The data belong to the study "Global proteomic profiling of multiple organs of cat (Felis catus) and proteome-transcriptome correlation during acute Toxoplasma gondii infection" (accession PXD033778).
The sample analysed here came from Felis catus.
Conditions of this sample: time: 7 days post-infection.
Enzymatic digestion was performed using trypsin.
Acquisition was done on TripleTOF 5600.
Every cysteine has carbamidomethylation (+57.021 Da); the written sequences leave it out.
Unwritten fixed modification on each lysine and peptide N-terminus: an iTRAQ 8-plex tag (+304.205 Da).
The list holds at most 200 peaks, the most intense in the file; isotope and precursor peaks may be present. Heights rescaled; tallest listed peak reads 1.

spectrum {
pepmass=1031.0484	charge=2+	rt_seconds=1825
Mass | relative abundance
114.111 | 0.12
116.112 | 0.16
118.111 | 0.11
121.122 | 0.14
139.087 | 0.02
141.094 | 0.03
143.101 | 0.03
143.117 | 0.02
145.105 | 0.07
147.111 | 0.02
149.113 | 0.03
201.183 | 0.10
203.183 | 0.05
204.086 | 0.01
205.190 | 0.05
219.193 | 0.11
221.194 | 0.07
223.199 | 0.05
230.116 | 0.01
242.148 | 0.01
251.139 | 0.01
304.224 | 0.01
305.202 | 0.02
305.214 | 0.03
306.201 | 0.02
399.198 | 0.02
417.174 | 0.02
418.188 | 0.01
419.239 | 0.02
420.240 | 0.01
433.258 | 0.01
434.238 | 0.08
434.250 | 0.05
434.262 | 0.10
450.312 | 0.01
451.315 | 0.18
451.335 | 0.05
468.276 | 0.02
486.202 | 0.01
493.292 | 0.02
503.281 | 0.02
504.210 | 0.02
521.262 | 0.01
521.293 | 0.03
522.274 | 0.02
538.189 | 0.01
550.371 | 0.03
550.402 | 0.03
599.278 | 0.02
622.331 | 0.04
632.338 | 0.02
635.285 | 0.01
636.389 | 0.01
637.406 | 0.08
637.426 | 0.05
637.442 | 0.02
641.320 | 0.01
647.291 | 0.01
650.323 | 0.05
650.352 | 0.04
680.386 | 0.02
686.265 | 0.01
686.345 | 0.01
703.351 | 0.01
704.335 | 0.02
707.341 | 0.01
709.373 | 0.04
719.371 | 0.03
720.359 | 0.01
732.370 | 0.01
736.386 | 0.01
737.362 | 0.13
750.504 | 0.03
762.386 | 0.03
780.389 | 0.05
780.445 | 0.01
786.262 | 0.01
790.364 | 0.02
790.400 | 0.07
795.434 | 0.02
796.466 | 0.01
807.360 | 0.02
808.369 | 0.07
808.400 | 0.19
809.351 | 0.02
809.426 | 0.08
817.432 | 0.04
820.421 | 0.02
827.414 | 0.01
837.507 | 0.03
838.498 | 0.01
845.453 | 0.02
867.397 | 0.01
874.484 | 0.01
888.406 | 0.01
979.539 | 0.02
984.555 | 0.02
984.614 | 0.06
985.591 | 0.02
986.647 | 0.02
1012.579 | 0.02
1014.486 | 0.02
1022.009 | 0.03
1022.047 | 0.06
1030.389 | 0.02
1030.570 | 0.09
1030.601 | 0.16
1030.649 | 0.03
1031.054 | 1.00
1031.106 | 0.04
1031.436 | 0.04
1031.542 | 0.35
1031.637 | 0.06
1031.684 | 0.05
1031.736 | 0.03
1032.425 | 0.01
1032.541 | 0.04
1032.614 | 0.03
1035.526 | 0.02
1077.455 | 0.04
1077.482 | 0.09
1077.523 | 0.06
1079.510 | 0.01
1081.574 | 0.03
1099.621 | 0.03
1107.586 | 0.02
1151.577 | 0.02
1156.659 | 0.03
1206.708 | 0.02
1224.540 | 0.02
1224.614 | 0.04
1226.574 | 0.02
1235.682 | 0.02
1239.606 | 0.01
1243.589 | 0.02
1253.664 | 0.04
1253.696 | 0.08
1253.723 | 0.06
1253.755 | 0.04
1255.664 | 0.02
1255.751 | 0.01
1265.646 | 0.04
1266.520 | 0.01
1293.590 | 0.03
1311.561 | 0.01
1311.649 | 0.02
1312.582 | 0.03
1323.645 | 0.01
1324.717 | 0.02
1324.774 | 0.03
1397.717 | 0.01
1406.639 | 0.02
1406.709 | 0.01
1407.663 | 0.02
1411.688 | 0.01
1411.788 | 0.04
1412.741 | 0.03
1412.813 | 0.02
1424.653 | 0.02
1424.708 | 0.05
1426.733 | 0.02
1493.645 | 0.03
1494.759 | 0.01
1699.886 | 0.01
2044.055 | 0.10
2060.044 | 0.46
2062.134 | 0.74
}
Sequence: ESESAPGDFSLSVK
Probability correct: 0.99
Lower-ranked matches: none
Monoisotopic mass: 2060.0887 Da; Backbone bonds with an ion: 11 of 13; Neutral mass: 2060.082 Da; Order not fixed by the main ion series: F9-S10, S12-V13
Peak identities:
1031.054	precursor 2+
808.400	b5
451.315	y1
116.112	reporter ion
121.122	reporter ion
737.362	b4
114.111	reporter ion
118.111	reporter ion
1077.482	b8
1253.696	y9
790.400	b5-H2O
984.614	y6
1022.047	precursor-H2O 2+
434.250	b1
1424.708	b11
637.426	y3
650.323	b3
1411.788	y11
622.331	a3
709.373	a4
1293.590	b10-H2O
750.504	y4
521.293	b2
1156.659	y8
1099.621	y7
305.214	intact tag
762.386	y12-NH3 2+
503.281	b2-H2O
493.292	a2
1235.682	y9-H2O
504.210	int. PGDFS
1324.717	y10
417.174	int. PGDF